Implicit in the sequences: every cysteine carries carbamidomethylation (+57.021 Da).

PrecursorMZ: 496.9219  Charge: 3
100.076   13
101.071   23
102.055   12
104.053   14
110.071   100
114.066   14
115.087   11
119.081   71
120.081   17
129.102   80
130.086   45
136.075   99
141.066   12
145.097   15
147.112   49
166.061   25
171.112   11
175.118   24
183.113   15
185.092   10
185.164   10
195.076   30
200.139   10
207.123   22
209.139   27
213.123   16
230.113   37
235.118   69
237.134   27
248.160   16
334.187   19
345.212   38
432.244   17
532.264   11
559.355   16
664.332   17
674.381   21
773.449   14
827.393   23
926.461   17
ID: TQVPHVYTMSPTK
Confidence in the match: almost certain
Other possibilities: nothing close
Formula: C66H105N17O20S
Theoretical neutral mass: 1487.7442 Da
Error: -0.3 ppm
Share of listed intensity explained: 66%
Bonds covered: 8 of 12
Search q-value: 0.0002
Precursor neutral mass: 1487.744 Da
Annotation: 147.112 y1; 248.160 y2; 345.212 y3; 432.244 y4; 664.332 y6; 827.393 y7; 532.264 y9^2; 230.113 b2; 129.102 y1-H2O; 130.086 y1-NH3; 185.092 int SP; 207.123 int PH-CO; 209.139 int HV-CO; 235.118 int PH; 237.134 int HV; 334.187 int VPH; 101.071 immonium Q; 104.053 immonium M; 110.071 immonium H; 136.075 immonium Y

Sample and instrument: The sample was sourced from Rattus norvegicus. The study defines the protein composition of scent marks deposited by female rats and compares it with voided urine and clitoral gland extracts to identify the tissue origin of scent proteins. Samples come from Brown Norway and Wistar Han laboratory females and from wild-caught females, and were analysed by label-free quantitative proteomics. Peptides were generated by digestion with trypsin.